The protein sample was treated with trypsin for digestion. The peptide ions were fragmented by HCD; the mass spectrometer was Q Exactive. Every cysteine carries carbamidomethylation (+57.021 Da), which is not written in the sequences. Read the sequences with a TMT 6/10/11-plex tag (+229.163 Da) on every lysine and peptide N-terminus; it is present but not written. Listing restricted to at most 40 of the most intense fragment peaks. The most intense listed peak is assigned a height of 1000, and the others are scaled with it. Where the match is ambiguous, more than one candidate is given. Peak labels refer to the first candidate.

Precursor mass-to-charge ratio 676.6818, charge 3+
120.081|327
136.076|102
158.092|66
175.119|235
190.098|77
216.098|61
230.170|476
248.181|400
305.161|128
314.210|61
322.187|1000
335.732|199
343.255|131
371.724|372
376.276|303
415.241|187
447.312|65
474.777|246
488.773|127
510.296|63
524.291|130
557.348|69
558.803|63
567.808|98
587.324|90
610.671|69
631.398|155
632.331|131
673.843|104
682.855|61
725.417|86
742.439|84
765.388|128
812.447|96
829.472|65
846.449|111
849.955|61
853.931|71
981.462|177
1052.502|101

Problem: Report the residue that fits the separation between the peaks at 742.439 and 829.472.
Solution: Gap of 87.033 observed, consistent with residue mass 87.032 for serine (S).

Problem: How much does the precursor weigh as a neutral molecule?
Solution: 2027.024 Da; that is (m/z − 1.00728) times 3.

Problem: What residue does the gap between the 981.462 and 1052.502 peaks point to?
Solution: Taking the difference yields 71.040, in agreement with alanine (A), residue mass 71.037.

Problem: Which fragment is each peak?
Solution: 322.187 [y2+] | 230.170 [cleaved tag] | 371.724 [b4++] | 120.081 [imm(F)] | 175.119 [y1+] | 415.241 [b5++] | 981.462 [y8+] | 632.331 [b9++] | 524.291 [b7++] | 765.388 [y6+] | 305.161 [y2-NH3+] | 488.773 [b6++] | 673.843 [b10-H2O++] | 1052.502 [y9+] | 567.808 [b8++] | 812.447 [b5-NH3+] | 725.417 [b4-NH3+] | 742.439 [b4+] | 853.931 [b13++] | 158.092 [y1-NH3+] | 829.472 [b5+] | 558.803 [b8-H2O++] | 216.098 [int TN] | 314.210 [b3++] | 682.855 [b10++]

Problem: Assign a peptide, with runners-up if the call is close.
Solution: RLQDSFASETNLDFR
Match confidence: confident, 99%
Competing matches: none